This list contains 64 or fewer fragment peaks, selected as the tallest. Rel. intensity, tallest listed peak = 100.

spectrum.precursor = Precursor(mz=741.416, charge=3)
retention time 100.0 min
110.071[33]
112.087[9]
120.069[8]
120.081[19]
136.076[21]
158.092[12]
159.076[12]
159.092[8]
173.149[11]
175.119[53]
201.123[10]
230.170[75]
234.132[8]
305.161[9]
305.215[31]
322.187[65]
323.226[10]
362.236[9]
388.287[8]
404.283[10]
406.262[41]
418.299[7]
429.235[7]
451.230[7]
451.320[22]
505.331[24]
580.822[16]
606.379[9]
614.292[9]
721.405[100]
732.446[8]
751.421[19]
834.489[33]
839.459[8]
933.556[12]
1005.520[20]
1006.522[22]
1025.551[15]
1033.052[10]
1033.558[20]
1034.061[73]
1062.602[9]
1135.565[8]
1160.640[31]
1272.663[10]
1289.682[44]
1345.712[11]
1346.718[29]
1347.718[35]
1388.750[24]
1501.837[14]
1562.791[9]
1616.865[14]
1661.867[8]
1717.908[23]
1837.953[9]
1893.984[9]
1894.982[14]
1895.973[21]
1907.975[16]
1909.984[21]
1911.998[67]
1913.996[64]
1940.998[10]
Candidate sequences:
- (tmtpro)-TVTDLVEGGK(tmtpro)YEFR: 0.99
Elemental formula: C88[13C]14H162N20[15N]4O30
Monoisotopic mass: 2221.2240 Da
Bond coverage: 11 of 13
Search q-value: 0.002
Precursor neutral mass: 2221.226 Da
Cleavage: one end was not made by the enzyme
Order taken from the database: G8-K10
Fragment assignments:
110.071[33] [?]
112.087[9] [imm. R-NH3]
120.069[8] [?]
120.081[19] [imm. F]
136.076[21] [imm. Y]
158.092[12] [y1-NH3]
159.076[12] [?]
159.092[8] [?]
173.149[11] [?]
175.119[53] [y1]
201.123[10] [int. VT]
230.170[75] [?]
234.132[8] [?]
305.161[9] [y2-NH3]
305.215[31] [intact tag]
322.187[65] [y2]
323.226[10] [?]
362.236[9] [?]
388.287[8] [?]
404.283[10] [?]
406.262[41] [b1]
418.299[7] [?]
429.235[7] [int. VTDL]
451.230[7] [y3]
451.320[22] [?]
505.331[24] [b2]
580.822[16] [y7(2+)]
606.379[9] [b3]
614.292[9] [y4]
721.405[100] [b4]
732.446[8] [?]
751.421[19] [y10(2+)]
834.489[33] [b5]
839.459[8] [?]
933.556[12] [b6]
1005.520[20] [?]
1006.522[22] [?]
1025.551[15] [?]
1033.052[10] [?]
1033.558[20] [?]
1034.061[73] [?]
1062.602[9] [b7]
1135.565[8] [?]
1160.640[31] [y7]
1272.663[10] [y8-NH3]
1289.682[44] [y8]
1345.712[11] [?]
1346.718[29] [?]
1347.718[35] [?]
1388.750[24] [y9]
1501.837[14] [y10]
1562.791[9] [?]
1616.865[14] [y11]
1661.867[8] [?]
1717.908[23] [y12]
1837.953[9] [?]
1893.984[9] [?]
1894.982[14] [?]
1895.973[21] [?]
1907.975[16] [?]
1909.984[21] [?]
1911.998[67] [?]
1913.996[64] [?]
1940.998[10] [?]

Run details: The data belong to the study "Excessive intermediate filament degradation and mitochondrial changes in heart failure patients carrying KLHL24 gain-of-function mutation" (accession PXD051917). The origin of the sample is Homo sapiens. Proteolysis: trypsin. Instrument: Orbitrap Exploris 480 (fragmentation by HCD).